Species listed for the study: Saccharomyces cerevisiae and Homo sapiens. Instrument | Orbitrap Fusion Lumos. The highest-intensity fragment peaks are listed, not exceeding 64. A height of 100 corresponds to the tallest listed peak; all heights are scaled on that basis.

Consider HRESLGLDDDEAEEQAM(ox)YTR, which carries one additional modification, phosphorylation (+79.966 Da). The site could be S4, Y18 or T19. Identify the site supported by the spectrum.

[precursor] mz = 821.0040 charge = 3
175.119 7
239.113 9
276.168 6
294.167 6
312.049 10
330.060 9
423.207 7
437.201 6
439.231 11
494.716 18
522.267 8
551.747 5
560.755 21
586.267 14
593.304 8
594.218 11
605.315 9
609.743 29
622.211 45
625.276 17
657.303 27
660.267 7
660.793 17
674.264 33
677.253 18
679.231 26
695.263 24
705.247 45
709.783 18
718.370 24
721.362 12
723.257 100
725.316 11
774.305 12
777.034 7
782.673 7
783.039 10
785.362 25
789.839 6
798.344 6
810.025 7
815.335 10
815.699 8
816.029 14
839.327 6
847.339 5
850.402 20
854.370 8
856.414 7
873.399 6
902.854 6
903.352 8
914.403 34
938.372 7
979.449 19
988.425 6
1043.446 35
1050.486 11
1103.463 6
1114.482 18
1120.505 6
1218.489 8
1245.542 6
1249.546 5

Localized to S4: HRES(ph)LGLDDDEAEEQAM(ox)YTR. The modification must be on S4, not on Y18, to fit b11^2+ at 674.264, y7 at 914.403 and y8 at 1043.446. The fragment evidence, b11^2+ at 674.264, y7 at 914.403 and y8 at 1043.446, agrees with S4 but not with T19.

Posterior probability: 99%
Fragment annotation:
m/z 175.119: y1
m/z 276.168: y2
m/z 439.231: y3
m/z 586.267: y4
m/z 657.303: y5
m/z 785.362: y6
m/z 914.403: y7
m/z 1043.446: y8
m/z 1114.482: y9
m/z 294.167: b2
m/z 423.207: b3
m/z 873.399: b7
m/z 437.201: b7^2+
m/z 988.425: b8
m/z 494.716: b8^2+
m/z 1218.489: b10
m/z 609.743: b10^2+
m/z 674.264: b11^2+
m/z 709.783: b12^2+
m/z 774.305: b13^2+
m/z 902.854: b15^2+
m/z 938.372: b16^2+
m/z 522.267: y4-CH4SO
m/z 593.304: y5-CH4SO
m/z 721.362: y6-CH4SO
m/z 850.402: y7-CH4SO
m/z 979.449: y8-CH4SO
m/z 1050.486: y9-CH4SO
m/z 605.315: b5-H3PO4
m/z 1120.505: b10-H3PO4
m/z 560.755: b10-H3PO4^2+
m/z 1249.546: b11-H3PO4
m/z 625.276: b11-H3PO4^2+
m/z 660.793: b12-H3PO4^2+
m/z 725.316: b13-H3PO4^2+
m/z 789.839: b14-H3PO4^2+
m/z 815.335: precursor-NH3^3+
m/z 903.352: b15^2+ 13C